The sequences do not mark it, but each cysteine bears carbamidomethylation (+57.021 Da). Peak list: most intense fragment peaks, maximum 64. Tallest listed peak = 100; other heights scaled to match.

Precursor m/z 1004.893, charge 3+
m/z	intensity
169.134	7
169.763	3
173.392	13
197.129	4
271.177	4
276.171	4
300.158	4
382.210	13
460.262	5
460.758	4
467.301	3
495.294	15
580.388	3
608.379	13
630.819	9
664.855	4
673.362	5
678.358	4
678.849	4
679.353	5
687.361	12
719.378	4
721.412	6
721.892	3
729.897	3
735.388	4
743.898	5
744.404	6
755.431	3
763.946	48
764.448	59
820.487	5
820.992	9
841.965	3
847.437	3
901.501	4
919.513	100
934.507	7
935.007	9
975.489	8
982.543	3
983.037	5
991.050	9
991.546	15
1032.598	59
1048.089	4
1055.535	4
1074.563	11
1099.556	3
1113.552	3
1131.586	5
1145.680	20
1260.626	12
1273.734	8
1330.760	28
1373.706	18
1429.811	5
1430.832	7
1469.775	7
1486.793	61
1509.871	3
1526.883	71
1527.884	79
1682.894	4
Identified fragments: y7 at 721.412, y9 +PT at 919.513, y9(2+) at 460.262, y10 +L at 1032.598, y11 +I at 1145.680, y12 +Q at 1273.734, y13 +G at 1330.760, y14 +V at 1429.811, y15 +P at 1526.883, y15(2+) at 763.946, y16(2+) +L at 820.487, b2 +FK at 276.171, b6 at 719.378, b8 +GA at 847.437, b9 +Q at 975.489, b10 +V at 1074.563, b11 +G at 1131.586, b12 +E at 1260.626, b12(2+) at 630.819, b13 +L at 1373.706, b13(2+) at 687.361, b14 +L at 1486.793, b14(2+) at 743.898, b16 +PV at 1682.894, b16(2+) at 841.965, b18(2+) +GQ at 934.507, b19(2+) +I at 991.050, y9-18 at 901.501, y15-17 at 1509.871, y15-17(2+) at 755.431, b13-18(2+) at 678.358, b13-17(2+) at 678.849, b14-17 at 1469.775, b14-17(2+) at 735.388, b19-17(2+) at 982.543, internal PV-28 at 169.134, internal PV at 197.129, internal GEL at 300.158, internal PVGQ at 382.210, internal PVGQI at 495.294, internal PVGQIL at 608.379, b13-17(2+) isotope at 679.353, b14(2+) isotope at 744.404, y15(2+) isotope at 764.448, y16(2+) isotope at 820.992, b18(2+) isotope at 935.007, b19-17(2+) isotope at 983.037, b19(2+) isotope at 991.546, y15 isotope at 1527.884
Leading candidate: FKINSEGAQVGELLPVGQILPTSTSVSLK
How sure: 0.99
PTMs: none
Matched intensity: 92%
Bond coverage: 16 of 28
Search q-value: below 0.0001
From protein: Leucine-specific-binding protein (livK, A0A0D8FQH3)
Protein's organism: Ferrimicrobium acidiphilum

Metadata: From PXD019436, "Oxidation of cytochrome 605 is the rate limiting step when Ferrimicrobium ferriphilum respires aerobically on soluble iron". The sample originates from Ferrimicrobium acidiphilum DSM 19497. Sample details: run type: fraction series; strain: DSM 19497; material: cells; fraction: basic reverse phase fraction 04. Enzyme used for proteolysis: trypsin. For these measurements the instrument was Orbitrap Fusion and fragmentation was done by HCD.